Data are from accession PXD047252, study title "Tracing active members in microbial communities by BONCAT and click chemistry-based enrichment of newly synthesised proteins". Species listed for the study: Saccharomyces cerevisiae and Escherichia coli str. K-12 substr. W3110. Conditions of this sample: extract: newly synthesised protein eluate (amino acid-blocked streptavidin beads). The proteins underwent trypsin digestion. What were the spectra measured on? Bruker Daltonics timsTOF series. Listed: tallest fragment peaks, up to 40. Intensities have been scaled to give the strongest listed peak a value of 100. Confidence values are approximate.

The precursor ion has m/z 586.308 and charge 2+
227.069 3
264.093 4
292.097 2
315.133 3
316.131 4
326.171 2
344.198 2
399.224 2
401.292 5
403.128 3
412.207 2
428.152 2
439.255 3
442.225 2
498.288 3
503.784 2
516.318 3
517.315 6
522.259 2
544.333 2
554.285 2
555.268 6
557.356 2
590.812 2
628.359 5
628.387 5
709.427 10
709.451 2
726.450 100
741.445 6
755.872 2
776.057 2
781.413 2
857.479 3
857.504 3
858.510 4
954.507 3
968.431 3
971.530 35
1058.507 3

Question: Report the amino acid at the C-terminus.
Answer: R, that is, arginine.

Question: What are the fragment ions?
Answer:
- 726.45: y6
- 971.53: y8
- 709.43: y6-17
- 401.29: y3
- 954.51: y8-17
- 439.26: PIDI internal
- 516.32: y4
- 857.48: y7
- 315.13: b3
- 428.15: b4-18
- 326.17: PID internal

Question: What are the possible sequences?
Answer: AENMPIDILR
P(correct): 0.99
Alternative assignments: none